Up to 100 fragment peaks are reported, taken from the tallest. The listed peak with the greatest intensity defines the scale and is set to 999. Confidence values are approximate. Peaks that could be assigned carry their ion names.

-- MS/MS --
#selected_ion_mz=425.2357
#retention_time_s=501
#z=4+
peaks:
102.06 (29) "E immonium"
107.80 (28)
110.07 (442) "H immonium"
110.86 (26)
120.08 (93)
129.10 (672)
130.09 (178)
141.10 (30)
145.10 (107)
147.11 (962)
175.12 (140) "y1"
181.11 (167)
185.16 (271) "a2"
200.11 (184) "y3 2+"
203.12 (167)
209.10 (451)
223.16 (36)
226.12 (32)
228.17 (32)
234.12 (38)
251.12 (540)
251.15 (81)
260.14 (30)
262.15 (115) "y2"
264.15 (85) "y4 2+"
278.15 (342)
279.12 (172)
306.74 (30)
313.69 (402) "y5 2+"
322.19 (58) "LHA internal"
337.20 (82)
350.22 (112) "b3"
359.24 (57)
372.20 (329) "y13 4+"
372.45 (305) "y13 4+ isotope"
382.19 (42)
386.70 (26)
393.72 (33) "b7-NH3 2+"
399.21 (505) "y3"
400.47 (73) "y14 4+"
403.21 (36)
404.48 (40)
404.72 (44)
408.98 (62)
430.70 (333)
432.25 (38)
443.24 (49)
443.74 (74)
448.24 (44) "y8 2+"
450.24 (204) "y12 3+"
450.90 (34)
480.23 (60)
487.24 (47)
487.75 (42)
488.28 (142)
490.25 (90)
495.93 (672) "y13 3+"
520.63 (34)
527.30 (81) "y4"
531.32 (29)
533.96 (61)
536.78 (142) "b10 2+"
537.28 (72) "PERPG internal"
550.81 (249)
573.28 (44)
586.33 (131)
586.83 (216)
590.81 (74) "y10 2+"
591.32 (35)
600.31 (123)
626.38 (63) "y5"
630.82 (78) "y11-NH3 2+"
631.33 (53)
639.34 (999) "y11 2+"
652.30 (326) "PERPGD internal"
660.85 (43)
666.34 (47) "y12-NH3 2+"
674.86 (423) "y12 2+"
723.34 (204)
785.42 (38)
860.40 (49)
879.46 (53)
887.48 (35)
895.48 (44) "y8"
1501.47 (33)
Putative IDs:
1. VLHAPERPGDVKHSR, 99%
Modifications: none | Chemical formula: C73H120N26O21 | Precursor error: +0.9 ppm | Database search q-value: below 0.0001 | From protein: NAD-dependent epimerase/dehydratase (Amuc_0029, B2UL87) | Taxon: Akkermansia muciniphila | Measured neutral mass: 1696.914 Da | Residues the ladder does not order: E6-R7, P8-D10

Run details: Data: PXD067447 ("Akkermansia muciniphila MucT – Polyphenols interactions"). Sample source (organism): Akkermansia muciniphila ATCC BAA-835. Experimental condition: strain: MucT (ATCC BAA-835); material: cells; medium: basal medium; treatment: vehicle control; time: 21 h. The peptides result from digestion with trypsin. Spectra from Orbitrap Exploris 480, fragmentation method HCD.